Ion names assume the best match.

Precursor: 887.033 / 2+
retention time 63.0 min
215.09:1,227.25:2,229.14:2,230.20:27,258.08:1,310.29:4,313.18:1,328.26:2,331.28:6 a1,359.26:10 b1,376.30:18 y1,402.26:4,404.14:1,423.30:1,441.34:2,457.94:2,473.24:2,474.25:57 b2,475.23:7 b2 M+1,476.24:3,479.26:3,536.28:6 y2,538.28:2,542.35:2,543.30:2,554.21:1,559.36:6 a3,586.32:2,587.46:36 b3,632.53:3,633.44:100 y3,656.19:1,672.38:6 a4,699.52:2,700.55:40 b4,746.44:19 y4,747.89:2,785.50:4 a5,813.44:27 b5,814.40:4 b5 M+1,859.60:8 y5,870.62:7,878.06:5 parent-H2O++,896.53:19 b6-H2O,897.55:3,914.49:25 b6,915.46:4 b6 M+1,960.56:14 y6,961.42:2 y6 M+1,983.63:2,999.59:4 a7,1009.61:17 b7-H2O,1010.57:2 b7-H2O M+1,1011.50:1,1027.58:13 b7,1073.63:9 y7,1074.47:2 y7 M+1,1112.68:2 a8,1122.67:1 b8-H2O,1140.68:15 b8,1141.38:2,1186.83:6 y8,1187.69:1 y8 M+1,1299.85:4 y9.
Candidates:
1. [+229.1629]-EDILLTLLPC[+57.0215]K[+229.1629] - 99%
Chemical formula: C75[13C]8H143N15[15N]2O22S; Monoisotopic mass: 1772.0523 Da; Explained intensity: 85%; Cleavages seen: 10 of 10; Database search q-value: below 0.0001; Organism: Mus musculus; Measured neutral mass: 1772.051 Da

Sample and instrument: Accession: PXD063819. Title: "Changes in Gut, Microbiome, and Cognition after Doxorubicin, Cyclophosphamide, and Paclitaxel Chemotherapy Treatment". Species: Mus musculus. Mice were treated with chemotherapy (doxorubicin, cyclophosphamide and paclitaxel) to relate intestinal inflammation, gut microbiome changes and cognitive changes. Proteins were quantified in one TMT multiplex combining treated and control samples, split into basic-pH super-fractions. The peptides result from digestion with trypsin. The instrument was Orbitrap Eclipse. Fragment masses are of low resolution, good to about 0.5 m/z.